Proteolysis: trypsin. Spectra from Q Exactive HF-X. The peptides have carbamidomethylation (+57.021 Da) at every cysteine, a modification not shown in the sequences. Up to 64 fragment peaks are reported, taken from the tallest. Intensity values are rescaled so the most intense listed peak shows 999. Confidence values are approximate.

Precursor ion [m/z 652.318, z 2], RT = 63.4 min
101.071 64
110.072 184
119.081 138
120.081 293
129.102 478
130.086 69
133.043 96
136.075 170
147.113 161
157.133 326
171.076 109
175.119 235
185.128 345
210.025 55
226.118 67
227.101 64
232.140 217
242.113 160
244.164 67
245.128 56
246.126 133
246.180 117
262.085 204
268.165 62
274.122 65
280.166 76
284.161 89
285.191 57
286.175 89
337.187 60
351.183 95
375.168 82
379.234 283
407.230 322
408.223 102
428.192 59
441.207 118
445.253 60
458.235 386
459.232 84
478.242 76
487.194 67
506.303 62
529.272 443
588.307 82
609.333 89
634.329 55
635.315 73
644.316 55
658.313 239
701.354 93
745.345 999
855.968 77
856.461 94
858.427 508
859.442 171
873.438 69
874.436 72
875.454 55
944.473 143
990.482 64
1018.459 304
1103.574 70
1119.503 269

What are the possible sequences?
ALTCLSEAPEGR
Estimated probability: 99%

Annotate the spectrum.
133.043 (Imm-C(cam)), 157.133 (a2), 175.119 (y1), 185.128 (b2), 227.101 (PE internal), 232.140 (y2), 246.126 (CL-CO internal), 262.085 (TC internal), 268.165 (b3-H2O), 274.122 (CL internal), 286.175 (b3), 375.168 (LTC internal), 428.192 (b4-H2O), 441.207 (y4-NH3), 458.235 (y4), 529.272 (y5), 658.313 (y6), 745.345 (y7), 858.427 (y8), 1018.459 (y9), 1119.503 (y10)